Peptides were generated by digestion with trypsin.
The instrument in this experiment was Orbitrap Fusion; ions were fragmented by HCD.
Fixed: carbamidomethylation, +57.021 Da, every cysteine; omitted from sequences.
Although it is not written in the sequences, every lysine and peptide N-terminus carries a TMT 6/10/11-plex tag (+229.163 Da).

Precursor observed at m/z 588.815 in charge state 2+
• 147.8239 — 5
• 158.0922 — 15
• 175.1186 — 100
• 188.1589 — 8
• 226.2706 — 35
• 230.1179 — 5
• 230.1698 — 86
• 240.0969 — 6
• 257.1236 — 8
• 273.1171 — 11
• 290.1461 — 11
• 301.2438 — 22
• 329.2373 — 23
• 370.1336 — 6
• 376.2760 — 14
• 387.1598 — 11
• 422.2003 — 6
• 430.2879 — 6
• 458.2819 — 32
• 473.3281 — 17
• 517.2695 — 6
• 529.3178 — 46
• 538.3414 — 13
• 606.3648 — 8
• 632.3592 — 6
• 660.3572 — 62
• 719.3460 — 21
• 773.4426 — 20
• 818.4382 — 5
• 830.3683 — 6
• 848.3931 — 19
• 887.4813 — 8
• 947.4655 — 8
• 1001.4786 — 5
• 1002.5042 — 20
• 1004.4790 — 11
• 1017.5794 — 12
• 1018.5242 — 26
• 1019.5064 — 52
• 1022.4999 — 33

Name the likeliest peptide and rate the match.
VEAMLNDR, probability 99%

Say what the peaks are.
y1 175.1186, y2 290.1461, y4 517.2695, y6 719.3460, y7 848.3931, b1 329.2373, b2 458.2819, b3 529.3178, b4 660.3572, b5 773.4426, b6 887.4813, b7 1002.5042, y1-NH3 158.0922, y2-NH3 273.1171, y3-NH3 387.1598, y7-H2O 830.3683, a1 301.2438, a2 430.2879, a4 632.3592, tag ion 230.1698

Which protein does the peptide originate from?
Amyloid beta precursor like protein 2 (APLP2, Q06481), residues 460 to 467 (other genes whose proteins hold it: 1).

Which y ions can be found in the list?
y1, y2, y4, y6 and y7.

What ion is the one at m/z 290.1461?
m/z 290.1461 = y2; the last 2 residues (DR), charge 1+.

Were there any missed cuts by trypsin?
No missed sites.